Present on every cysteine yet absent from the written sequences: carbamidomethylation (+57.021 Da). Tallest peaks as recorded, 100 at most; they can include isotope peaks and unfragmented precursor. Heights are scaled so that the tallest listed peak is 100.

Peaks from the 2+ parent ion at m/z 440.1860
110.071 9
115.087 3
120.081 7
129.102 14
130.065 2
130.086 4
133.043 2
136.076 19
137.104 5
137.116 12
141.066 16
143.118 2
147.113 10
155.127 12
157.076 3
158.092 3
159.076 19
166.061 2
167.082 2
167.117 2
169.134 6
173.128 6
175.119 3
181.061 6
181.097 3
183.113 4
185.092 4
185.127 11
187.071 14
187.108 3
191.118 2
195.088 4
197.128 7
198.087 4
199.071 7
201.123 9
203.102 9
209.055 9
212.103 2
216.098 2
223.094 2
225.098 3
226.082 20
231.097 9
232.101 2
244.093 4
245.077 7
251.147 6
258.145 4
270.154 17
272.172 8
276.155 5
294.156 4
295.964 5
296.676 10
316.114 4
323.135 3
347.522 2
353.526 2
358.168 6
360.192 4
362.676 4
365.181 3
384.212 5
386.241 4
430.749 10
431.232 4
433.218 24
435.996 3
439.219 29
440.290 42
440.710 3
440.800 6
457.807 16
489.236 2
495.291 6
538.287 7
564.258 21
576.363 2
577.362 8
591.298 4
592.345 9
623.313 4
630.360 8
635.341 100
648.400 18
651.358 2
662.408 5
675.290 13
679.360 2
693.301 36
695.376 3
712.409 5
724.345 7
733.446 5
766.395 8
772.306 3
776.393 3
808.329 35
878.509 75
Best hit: ADEMYDK(+8.01) (confidence 0.99)
Calculated monoisotopic mass: 878.3571 Da; Matched intensity: 24%; From protein: Mitochondrial import receptor subunit TOM70 (TOMM70, O94826); Position in protein: 495-501; Neutral mass: 878.357 Da; Order taken from the database: none
Identified fragments:
- 155.127: y1
- 270.154: y2
- 433.218: y3
- 564.258: y4
- 693.301: y5
- 808.329: y6
- 187.071: b2
- 316.114: b3
- 137.116: y1-18
- 675.290: y5-18
- 159.076: a2
- 136.076: imm Y

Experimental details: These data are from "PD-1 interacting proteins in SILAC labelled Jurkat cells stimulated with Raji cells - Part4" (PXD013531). Material from Homo sapiens was analysed. Sample conditions: strain: Jurkat T cells with heavy-labelled Raji B cells; material: PD-1-OST affinity-purified complexes from cell lysate; extract: Strep-Tactin affinity purification. Digestion was done with trypsin. The mass spectrometer was Orbitrap Fusion Lumos. Fragment m/z values are singly charged equivalents where a charge could be assigned, and as recorded otherwise.